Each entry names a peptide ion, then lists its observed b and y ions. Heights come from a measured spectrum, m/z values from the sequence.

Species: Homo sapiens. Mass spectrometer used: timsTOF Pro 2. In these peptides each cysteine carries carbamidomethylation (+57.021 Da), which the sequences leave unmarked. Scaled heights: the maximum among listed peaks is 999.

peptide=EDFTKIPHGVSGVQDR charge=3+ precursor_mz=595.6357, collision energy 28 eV
mass=392.145;height=224 b3+
mass=513.256;height=68 b9++
mass=517.273;height=320 y4+
mass=526.268;height=299 y10++
mass=574.294;height=347 y5+
mass=582.810;height=822 y11++
mass=661.326;height=211 y6+
mass=697.381;height=442 y13++
mass=734.372;height=320 b6+
mass=760.395;height=401 y7+
mass=770.915;height=544 y14++
mass=805.894;height=999 b15++
mass=817.416;height=537 y8+
mass=828.429;height=659 y15++
mass=954.475;height=272 y9+
mass=1051.528;height=380 y10+

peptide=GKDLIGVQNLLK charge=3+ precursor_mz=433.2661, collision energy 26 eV
mass=260.197;height=428 y2+
mass=301.151;height=199 b3+
mass=308.195;height=521 y5++
mass=342.208;height=422 b7++
mass=357.729;height=397 y6++
mass=373.281;height=379 y3+
mass=386.240;height=410 y7++
mass=414.235;height=428 b4+
mass=463.259;height=472 b9++
mass=487.324;height=627 y4+
mass=499.324;height=410 y9++
mass=527.319;height=254 b5+
mass=584.340;height=987 b6+
mass=615.382;height=739 y5+
mass=683.409;height=341 b7+
mass=714.451;height=205 y6+
mass=771.472;height=999 y7+
mass=925.510;height=273 b9+

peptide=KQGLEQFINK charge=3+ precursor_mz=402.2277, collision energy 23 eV
mass=261.156;height=505 y2+
mass=261.158;height=470 y4++
mass=314.182;height=418 b3+
mass=342.687;height=337 b6++
mass=374.240;height=418 y3+
mass=427.266;height=999 b4+
mass=521.308;height=563 y4+
mass=556.309;height=331 b5+
mass=649.367;height=651 y5+
mass=684.367;height=366 b6+
mass=778.409;height=221 y6+
mass=831.436;height=256 b7+
mass=944.520;height=256 b8+

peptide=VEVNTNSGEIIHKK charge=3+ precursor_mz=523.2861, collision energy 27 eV
mass=229.118;height=322 b2+
mass=328.187;height=81 b3+
mass=412.267;height=234 y3+
mass=513.291;height=290 y9++
mass=525.351;height=822 y4+
mass=563.814;height=306 y10++
mass=620.836;height=838 y11++
mass=638.435;height=540 y5+
mass=647.325;height=620 b12++
mass=670.370;height=411 y12++
mass=711.373;height=379 b13++
mass=734.891;height=999 y13++
mass=767.477;height=330 y6+
mass=824.499;height=177 y7+
mass=911.531;height=234 y8+
mass=930.416;height=266 b9+
mass=1025.574;height=201 y9+
mass=1240.664;height=346 y11+

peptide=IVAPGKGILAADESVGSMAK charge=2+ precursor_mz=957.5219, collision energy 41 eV
mass=493.244;height=999 y5+
mass=566.366;height=643 b6+
mass=623.388;height=657 b7+
mass=736.472;height=561 b8+
mass=808.387;height=410 y8+
mass=849.556;height=630 b9+
mass=920.593;height=821 b10+
mass=923.414;height=739 y9+
mass=994.451;height=301 y10+
mass=1065.488;height=575 y11+
mass=1106.657;height=848 b12+
mass=1178.572;height=178 y12+
mass=1348.678;height=575 y14+

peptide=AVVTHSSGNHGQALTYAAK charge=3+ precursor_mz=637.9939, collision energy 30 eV
mass=270.181;height=339 b3+
mass=289.187;height=290 y3+
mass=371.229;height=688 b4+
mass=452.250;height=133 y4+
mass=495.741;height=280 b10++
mass=508.288;height=136 b5+
mass=524.252;height=405 b11++
mass=530.283;height=489 y10++
mass=553.298;height=189 y5+
mass=588.281;height=482 b12++
mass=595.320;height=245 b6+
mass=615.815;height=314 y12++
mass=623.800;height=541 b13++
mass=659.331;height=234 y13++
mass=666.382;height=265 y6+
mass=680.342;height=175 b14++
mass=682.352;height=35 b7+
mass=702.847;height=276 y14++
mass=730.866;height=203 b15++
mass=737.419;height=489 y7+
mass=771.376;height=685 y15++
mass=812.397;height=35 b16++
mass=821.900;height=569 y16++
mass=847.916;height=999 b17++
mass=853.416;height=136 b9+
mass=865.478;height=189 y8+
mass=871.434;height=280 y17++
mass=883.434;height=227 b18++
mass=920.969;height=199 y18++
mass=922.499;height=304 y9+
mass=990.475;height=164 b10+
mass=1047.497;height=73 b11+
mass=1175.555;height=157 b12+
mass=1230.623;height=35 y12+
mass=1317.655;height=213 y13+
mass=1404.687;height=45 y14+

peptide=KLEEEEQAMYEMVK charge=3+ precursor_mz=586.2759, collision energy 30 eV
mass=246.181;height=260 y2+
mass=371.229;height=319 b3+
mass=377.222;height=356 y3+
mass=379.682;height=457 b6++
mass=400.688;height=292 y6++
mass=443.711;height=505 b7++
mass=479.230;height=537 b8++
mass=500.271;height=69 b4+
mass=506.264;height=627 y4+
mass=564.757;height=404 y9++
mass=629.314;height=898 b5+
mass=669.328;height=909 y5+
mass=756.323;height=340 b12++
mass=758.357;height=999 b6+
mass=800.368;height=712 y6+
mass=805.857;height=308 b13++
mass=814.863;height=383 y13++
mass=871.405;height=808 y7+
mass=886.415;height=345 b7+
mass=957.452;height=276 b8+
mass=999.464;height=260 y8+
mass=1088.493;height=53 b9+
mass=1251.556;height=58 b10+

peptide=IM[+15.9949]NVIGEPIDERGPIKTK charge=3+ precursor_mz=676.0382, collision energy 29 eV
mass=261.127;height=369 b2+
mass=375.170;height=358 b3+
mass=464.782;height=443 y8++
mass=474.238;height=219 b4+
mass=586.392;height=326 y5+
mass=587.322;height=123 b5+
mass=627.364;height=438 y11++
mass=643.414;height=230 y6+
mass=644.344;height=203 b6+
mass=691.886;height=299 y12++
mass=720.396;height=470 y13++
mass=776.938;height=999 y14++
mass=799.515;height=128 y7+
mass=826.473;height=609 y15++
mass=883.494;height=689 y16++
mass=928.557;height=256 y8+
mass=940.501;height=235 b17++
mass=957.012;height=454 y17++
mass=1098.550;height=374 b10+
mass=1156.668;height=59 y10+
mass=1382.764;height=118 y12+
mass=1439.785;height=107 y13+
mass=1552.869;height=144 y14+

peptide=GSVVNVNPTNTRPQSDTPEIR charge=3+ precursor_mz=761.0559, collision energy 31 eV
mass=244.129;height=171 b3+
mass=288.203;height=410 y2+
mass=343.198;height=292 b4+
mass=457.241;height=211 b5+
mass=521.762;height=309 y9++
mass=556.309;height=491 b6+
mass=599.812;height=280 y10++
mass=620.326;height=191 b12++
mass=650.336;height=166 y11++
mass=670.352;height=207 b7+
mass=767.405;height=45 b8+
mass=806.408;height=601 y14++
mass=833.911;height=256 b16++
mass=863.429;height=999 y15++
mass=912.964;height=370 y16++
mass=969.985;height=735 y17++
mass=982.495;height=175 b10+
mass=1019.519;height=207 y18++
mass=1042.516;height=313 y9+
mass=1239.644;height=122 b12+